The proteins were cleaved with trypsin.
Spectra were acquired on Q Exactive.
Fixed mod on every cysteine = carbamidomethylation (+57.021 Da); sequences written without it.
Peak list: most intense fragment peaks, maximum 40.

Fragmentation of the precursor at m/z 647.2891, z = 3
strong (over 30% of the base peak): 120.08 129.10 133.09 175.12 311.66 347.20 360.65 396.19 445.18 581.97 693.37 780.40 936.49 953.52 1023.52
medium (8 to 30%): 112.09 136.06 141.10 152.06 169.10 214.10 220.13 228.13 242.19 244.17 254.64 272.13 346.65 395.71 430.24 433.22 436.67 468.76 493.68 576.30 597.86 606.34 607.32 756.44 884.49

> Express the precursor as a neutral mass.
The value is 1938.845 Da, the product of (m/z − 1.00728) and 3.

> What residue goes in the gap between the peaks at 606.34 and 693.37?
Gap: 87.03 | Match: serine (S) | Residue mass: 87.03

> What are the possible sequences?
- RRGS[+79.9663]S[+79.9663]NVSGVSSGFLNR - 0.98

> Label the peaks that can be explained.
112.09 → imm(R-NH3)
120.08 → imm(F)
175.12 → y_1
220.13 → b_4-H3PO4²⁺
272.13 → y_2-NH3
360.65 → b_6-H3PO4²⁺
493.68 → b_8-H2O²⁺
606.34 → y_5
693.37 → y_6
780.40 → y_7
936.49 → y_9
1023.52 → y_10

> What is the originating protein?
Uncharacterized protein (NCU05219, V5IP34), residues 478 to 494.

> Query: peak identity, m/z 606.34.
m/z 606.34 is assigned as y_5, that is, the last 5 residues (GFLNR), charge 1+.